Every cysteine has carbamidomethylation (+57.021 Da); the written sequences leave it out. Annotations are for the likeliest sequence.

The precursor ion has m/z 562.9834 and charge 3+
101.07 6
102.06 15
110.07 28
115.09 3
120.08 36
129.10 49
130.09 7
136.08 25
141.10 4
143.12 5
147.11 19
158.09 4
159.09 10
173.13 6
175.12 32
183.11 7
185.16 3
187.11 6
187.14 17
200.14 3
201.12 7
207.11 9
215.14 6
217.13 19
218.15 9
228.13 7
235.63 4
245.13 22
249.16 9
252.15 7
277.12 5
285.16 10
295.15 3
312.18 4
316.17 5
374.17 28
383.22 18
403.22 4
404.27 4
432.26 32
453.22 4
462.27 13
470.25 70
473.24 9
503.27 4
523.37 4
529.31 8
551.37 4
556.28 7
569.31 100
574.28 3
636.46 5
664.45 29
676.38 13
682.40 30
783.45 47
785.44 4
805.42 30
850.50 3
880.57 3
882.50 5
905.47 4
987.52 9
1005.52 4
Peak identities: 569.31 -> y5, 470.25 -> y4, 783.45 -> y7, 120.08 -> immonium F, 175.12 -> y1, 432.26 -> b4, 682.40 -> y6, 805.42 -> b7, 110.07 -> immonium H, 374.17 -> internal PFE, 245.13 -> internal PF, 217.13 -> internal PF-CO, 383.22 -> y3, 187.14 -> internal TI-CO, 102.06 -> immonium E, 676.38 -> b6, 285.16 -> y5^2, 987.52 -> b9-H2O, 473.24 -> internal VPFE, 529.31 -> b5, 201.12 -> internal VT, 183.11 -> internal VT-H2O, 187.11 -> internal VS, 173.13 -> internal VT-CO, 215.14 -> internal TI, 277.12 -> internal FE, 882.50 -> y8, 316.17 -> b3-NH3, 235.63 -> y4^2, 503.27 -> b9^2, 453.22 -> y4-NH3, 403.22 -> b7^2, 158.09 -> y1-NH3, 312.18 -> y2, 404.27 -> a4, 295.15 -> y2-NH3
Ranking: {"KFGVPFEVTIVSAHR": "near certain, 99%"}
Calculated mass: 1685.9253 Da
Source protein: Phosphoribosylaminoimidazole carboxylase (DASC09_013710, A0AAV5QH96)
Location: 427-441
Residues whose order the peaks leave open: K1-V4

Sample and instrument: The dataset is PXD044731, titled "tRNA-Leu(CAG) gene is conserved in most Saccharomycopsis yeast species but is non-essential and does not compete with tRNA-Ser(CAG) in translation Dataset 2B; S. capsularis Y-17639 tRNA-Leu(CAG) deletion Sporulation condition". The origin of the sample is Saccharomycopsis capsularis. Recorded for this sample: strain: NRRL Y-17639; genotype: tRNA-Leu(CAG) deletion; material: cells; treatment: sporulation condition; medium: YM agar; time: 24 days at 25 °C. Protease: trypsin. MS used: Q Exactive. Where isotope peaks gave a fragment's charge, it was converted to its singly charged m/z.